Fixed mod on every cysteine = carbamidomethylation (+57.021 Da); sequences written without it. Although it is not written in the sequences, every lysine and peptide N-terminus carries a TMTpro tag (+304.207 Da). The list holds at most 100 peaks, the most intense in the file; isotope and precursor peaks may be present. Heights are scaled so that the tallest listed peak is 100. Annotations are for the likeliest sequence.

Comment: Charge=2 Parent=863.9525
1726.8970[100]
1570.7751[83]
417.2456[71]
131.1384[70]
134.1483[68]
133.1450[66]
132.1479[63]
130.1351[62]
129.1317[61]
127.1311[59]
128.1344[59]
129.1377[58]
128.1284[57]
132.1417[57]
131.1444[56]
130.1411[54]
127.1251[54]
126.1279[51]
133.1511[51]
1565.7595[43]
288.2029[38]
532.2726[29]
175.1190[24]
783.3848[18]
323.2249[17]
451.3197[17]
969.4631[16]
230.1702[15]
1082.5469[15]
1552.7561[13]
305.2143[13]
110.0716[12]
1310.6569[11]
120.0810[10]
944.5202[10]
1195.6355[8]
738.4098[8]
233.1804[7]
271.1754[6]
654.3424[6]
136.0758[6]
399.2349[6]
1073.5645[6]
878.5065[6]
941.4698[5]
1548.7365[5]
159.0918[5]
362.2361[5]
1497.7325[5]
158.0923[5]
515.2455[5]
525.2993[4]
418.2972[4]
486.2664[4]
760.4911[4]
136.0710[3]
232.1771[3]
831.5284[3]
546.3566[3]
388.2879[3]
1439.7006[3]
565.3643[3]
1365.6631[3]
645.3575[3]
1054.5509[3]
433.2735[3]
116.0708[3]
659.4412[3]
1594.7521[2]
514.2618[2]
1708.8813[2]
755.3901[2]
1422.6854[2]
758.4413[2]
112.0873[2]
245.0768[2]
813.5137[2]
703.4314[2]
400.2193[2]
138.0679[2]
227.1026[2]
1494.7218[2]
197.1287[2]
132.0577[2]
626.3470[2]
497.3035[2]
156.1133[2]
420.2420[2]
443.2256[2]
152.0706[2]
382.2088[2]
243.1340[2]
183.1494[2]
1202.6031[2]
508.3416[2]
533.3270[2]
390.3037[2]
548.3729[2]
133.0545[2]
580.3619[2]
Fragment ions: 175.12 -> y1; 288.20 -> y2; 417.25 -> y3; 532.27 -> y4; 645.36 -> y5; 758.44 -> y6; 944.52 -> y7; 1073.56 -> y8; 1202.60 -> y9; 1365.66 -> y10; 362.24 -> b1; 525.30 -> b2; 654.34 -> b3; 783.38 -> b4; 969.46 -> b5; 1082.55 -> b6; 1195.64 -> b7; 1310.66 -> b8; 1439.70 -> b9; 158.09 -> y1-NH3; 271.18 -> y2-NH3; 399.23 -> y3-H2O; 400.22 -> y3-NH3; 514.26 -> y4-H2O; 515.25 -> y4-NH3; 1422.69 -> b9-NH3; 497.30 -> a2; 626.35 -> a3; 755.39 -> a4; 941.47 -> a5; 1054.55 -> a6; 1726.90 -> p; 243.13 -> int EI; 245.08 -> int N(+0.98)E; 112.09 -> Imm-R-NH3; 136.08 -> Imm-Y; 159.09 -> Imm-W; 305.21 -> whole tag; 126.13 -> reporter; 127.13 -> reporter; 127.13 -> reporter; 128.13 -> reporter; 128.13 -> reporter; 129.13 -> reporter; 129.14 -> reporter; 130.14 -> reporter; 130.14 -> reporter; 131.14 -> reporter; 131.14 -> reporter; 132.14 -> reporter; 132.15 -> reporter; 133.15 -> reporter; 133.15 -> reporter; 134.15 -> reporter
Peptide call: GYEEWLLN(+0.98)EIR, probability 99%
PTMs: deamidation on N8
Molecular formula: C73[13C]7H120N16[15N]2O24
Theoretical neutral mass: 1725.8898 Da
Share of listed intensity explained: 81%
Cleavages seen: 10 of 10
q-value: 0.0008
Species: Python bivittatus
Measured neutral mass: 1725.890 Da
Order not fixed by the main ion series: none

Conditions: Biological source: Python bivittatus. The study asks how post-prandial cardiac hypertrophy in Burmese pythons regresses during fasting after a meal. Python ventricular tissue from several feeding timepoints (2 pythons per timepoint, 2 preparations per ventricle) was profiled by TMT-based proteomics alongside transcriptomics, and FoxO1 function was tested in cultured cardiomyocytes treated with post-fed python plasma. Protein cleavage by trypsin. Spectrometer: Q Exactive HF-X. Charge deconvolution was applied to those fragments whose charge was readable.